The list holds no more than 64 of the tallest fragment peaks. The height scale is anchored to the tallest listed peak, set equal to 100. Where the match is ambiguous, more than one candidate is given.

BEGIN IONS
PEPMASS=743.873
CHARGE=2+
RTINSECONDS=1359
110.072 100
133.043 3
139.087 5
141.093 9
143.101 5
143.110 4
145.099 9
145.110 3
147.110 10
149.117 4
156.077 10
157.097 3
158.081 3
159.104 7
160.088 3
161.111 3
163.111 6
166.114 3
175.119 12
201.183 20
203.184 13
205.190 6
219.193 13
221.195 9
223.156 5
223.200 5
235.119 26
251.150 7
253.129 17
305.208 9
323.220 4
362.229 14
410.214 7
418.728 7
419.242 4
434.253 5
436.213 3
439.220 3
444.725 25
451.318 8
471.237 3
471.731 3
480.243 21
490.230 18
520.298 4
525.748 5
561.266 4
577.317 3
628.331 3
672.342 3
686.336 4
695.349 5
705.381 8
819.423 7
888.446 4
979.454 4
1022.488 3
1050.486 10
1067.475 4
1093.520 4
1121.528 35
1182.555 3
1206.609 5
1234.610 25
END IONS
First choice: (+304.21)-GGTGQNC(+57.02)AALHP - confident
Modified residues: an iTRAQ 8-plex tag on the N-terminus and carbamidomethylation on C7
Molecular formula: C54[13C]7H99N20[15N]O20S
Calculated monoisotopic mass: 1485.7301 Da
Backbone bonds with an ion: 10 of 11
Taxon: Penaeus vannamei
Neutral mass: 1485.731 Da
Residues whose order the peaks leave open: G2-T3
Marked peaks:
immonium H: 110.072
immonium C(cam): 133.043
y2-H2O: 235.119
y2: 253.129
b1: 362.229
y4-H2O: 419.242
b3: 520.298
y10-H2O++: 525.748
b4: 577.317
b11++: 686.336
b5: 705.381
b6: 819.423
b7: 979.454
a8: 1022.488
b8: 1050.486
b9: 1121.528
a10: 1206.609
b10: 1234.610

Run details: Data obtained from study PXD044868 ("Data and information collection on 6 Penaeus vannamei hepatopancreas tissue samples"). Sample origin: Penaeus vannamei. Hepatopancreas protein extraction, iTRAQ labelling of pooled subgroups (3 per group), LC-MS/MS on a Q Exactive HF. Conditions of this sample: material: hepatopancreas; treatment: white spot syndrome virus infection; time: 12 h post infection. The peptides result from digestion with trypsin. Instrument: Q Exactive HF.